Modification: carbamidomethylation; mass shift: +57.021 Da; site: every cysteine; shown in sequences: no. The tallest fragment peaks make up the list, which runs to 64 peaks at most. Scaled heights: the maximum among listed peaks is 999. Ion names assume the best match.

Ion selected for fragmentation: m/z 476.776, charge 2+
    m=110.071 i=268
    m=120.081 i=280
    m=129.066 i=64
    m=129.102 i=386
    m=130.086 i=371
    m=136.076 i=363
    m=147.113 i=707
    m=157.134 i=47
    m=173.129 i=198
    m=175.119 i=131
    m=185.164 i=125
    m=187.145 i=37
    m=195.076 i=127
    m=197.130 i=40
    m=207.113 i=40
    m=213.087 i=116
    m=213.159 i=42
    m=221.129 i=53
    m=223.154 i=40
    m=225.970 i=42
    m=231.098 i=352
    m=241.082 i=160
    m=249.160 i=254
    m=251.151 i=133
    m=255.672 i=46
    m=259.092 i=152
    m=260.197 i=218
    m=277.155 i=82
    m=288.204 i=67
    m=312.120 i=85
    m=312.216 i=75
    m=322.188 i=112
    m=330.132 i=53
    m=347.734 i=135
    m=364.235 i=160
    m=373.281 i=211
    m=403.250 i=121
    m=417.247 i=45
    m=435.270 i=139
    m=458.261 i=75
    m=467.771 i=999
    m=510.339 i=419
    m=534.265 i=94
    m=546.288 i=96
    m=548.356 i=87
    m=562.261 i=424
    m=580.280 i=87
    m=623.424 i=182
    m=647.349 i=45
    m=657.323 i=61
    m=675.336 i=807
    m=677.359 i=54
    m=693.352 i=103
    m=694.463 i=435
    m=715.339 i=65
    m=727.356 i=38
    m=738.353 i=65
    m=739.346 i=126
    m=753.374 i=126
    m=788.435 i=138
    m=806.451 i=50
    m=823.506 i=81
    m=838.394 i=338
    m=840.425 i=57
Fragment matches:
ion	m/z
y1	147.113
y2	260.197
y3	373.281
y4	510.339
y4++	255.672
y5	623.424
y5++	312.216
y6	694.463
y6++	347.734
y7	823.506
b2	259.092
b3	330.132
b5	580.280
b6	693.352
b7	806.451
y1-H2O	129.102
y1-NH3	130.086
y7-H2O++	403.250
b2-H2O	241.082
b3-H2O	312.120
b5-H2O	562.261
b6-H2O	675.336
b7-H2O	788.435
a2	231.098
p-H2O++	467.771
internal LH-CO	223.154
internal LH	251.151
internal ALH	322.188
internal LHL	364.235
internal ALHL	435.270
imm(H)	110.071
Possible identities: {"EEALHLIK": "almost certain"}
Modifications: none | Elemental formula: C43H73N11O13 | Intensity explained: 69% | Cleavages seen: 7 of 7 | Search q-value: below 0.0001 | Measured neutral mass: 951.537 Da

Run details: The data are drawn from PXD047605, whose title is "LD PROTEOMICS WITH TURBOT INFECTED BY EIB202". Organism: Scophthalmus maximus. Recorded for this sample: material: liver lipid droplets; time: 48 hours post-injection; treatment: PBS injection (control). Cleaved with trypsin. These are HCD spectra acquired on Q Exactive HF.